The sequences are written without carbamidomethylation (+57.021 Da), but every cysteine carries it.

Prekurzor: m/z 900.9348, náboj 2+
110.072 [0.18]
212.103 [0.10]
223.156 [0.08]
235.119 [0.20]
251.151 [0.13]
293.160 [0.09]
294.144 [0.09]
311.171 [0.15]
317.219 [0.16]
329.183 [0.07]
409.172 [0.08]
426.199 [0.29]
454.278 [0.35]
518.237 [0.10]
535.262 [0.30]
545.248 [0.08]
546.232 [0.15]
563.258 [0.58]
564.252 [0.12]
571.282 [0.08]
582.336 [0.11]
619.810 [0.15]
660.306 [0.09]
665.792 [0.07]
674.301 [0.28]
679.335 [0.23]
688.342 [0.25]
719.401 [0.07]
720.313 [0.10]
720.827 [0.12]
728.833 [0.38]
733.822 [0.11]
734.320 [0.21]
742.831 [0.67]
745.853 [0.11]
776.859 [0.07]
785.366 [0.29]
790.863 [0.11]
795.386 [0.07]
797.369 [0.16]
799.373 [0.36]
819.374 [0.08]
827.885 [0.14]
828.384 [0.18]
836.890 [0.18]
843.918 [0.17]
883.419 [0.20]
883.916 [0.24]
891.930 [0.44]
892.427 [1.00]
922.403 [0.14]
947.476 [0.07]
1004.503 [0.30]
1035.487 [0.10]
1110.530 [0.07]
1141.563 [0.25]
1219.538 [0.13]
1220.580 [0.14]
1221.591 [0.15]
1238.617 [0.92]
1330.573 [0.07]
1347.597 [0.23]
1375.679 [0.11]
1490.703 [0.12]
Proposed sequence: NPVDHPHGGGNHQHIGK, near certain
PTMs: none | Chemical formula: C76H113N29O23 | Calculated mass: 1799.8564 Da | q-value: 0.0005 | Species: Saccharomyces cerevisiae | Order not fixed by the main ion series: G9-N11
Peak labels: imm(H) 110.072 | b2+ 212.103 | int HI-CO 223.156 | int HP 235.119 | int HI 251.151 | b3-H2O+ 293.160 | b3-NH3+ 294.144 | b3+ 311.171 | y3+ 317.219 | b4-NH3+ 409.172 | b4+ 426.199 | y4+ 454.278 | a5+ 535.262 | b5-H2O+ 545.248 | b5-NH3+ 546.232 | b5+ 563.258 | y11++ 571.282 | y5+ 582.336 | y12++ 619.810 | b6+ 660.306 | b13-NH3++ 665.792 | b13++ 674.301 | y13++ 688.342 | y6+ 719.401 | b14-H2O++ 733.822 | b14-NH3++ 734.320 | b14++ 742.831 | y14++ 745.853 | b15-NH3++ 790.863 | y15++ 795.386 | b7+ 797.369 | b15++ 799.373 | b16-NH3++ 819.374 | b16++ 827.885 | b16++ isotope 828.384 | y16++ 843.918 | precursor-H2O++ 891.930 | precursor-NH3++ 892.427 | y9+ 947.476 | y10+ 1004.503 | y11+ 1141.563 | b12+ 1219.538 | y12-NH3+ 1221.591 | y12+ 1238.617 | b13-NH3+ 1330.573 | b13+ 1347.597 | y13+ 1375.679 | y14+ 1490.703

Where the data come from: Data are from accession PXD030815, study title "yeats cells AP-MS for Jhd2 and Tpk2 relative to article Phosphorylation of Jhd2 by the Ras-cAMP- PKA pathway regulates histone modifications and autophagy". The sample was sourced from Saccharomyces cerevisiae. Recorded for this sample: material: affinity-purified protein complexes from cell lysate; medium: YPD rich medium; time: grown to OD600 1.0; extract: anti-FLAG or IgG bead affinity purification, on-bead trypsin digest. The peptides come from proteins digested with trypsin. The fragmentation method was HCD, and the measurements were made on Q Exactive HF.